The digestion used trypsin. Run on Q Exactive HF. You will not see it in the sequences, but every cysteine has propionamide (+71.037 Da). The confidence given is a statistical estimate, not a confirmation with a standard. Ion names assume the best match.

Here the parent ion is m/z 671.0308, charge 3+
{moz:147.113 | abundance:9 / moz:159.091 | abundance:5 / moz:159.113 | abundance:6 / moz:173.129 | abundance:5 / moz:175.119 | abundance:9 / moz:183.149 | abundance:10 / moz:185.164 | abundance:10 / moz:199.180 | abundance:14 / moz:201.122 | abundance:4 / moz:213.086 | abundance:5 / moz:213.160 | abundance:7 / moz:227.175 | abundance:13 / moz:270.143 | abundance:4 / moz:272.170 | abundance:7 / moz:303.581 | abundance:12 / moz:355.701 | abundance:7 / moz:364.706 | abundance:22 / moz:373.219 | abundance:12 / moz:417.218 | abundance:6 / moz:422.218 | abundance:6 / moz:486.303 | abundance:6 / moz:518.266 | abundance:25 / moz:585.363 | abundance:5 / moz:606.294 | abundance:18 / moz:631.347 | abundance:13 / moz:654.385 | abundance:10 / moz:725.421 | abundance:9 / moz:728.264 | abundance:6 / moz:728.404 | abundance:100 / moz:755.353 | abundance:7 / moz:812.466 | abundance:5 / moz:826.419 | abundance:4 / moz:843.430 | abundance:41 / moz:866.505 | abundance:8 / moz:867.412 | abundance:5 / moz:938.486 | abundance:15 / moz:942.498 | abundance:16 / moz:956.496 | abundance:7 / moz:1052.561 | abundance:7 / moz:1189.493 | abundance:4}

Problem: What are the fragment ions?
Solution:
| m/z | ion |
|---|---|
| 175.119 | y1+ |
| 417.218 | y3+ |
| 518.266 | y4+ |
| 631.347 | y5+ |
| 728.404 | y6+ |
| 364.706 | y6++ |
| 843.430 | y7+ |
| 422.218 | y7++ |
| 942.498 | y8+ |
| 227.175 | b2+ |
| 654.385 | b6+ |
| 725.421 | b7+ |
| 956.496 | b10+ |
| 355.701 | y6-H2O++ |
| 938.486 | b10-H2O+ |
| 1052.561 | b11-NH3+ |
| 199.180 | a2+ |
| 173.129 | internal SL-CO |
| 185.164 | internal LV-CO |
| 201.122 | internal SL |
| 213.086 | internal DP |
| 213.160 | internal LV |

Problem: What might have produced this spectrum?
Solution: LLEAQVASGSLVDPLTNQR
Match confidence: 99%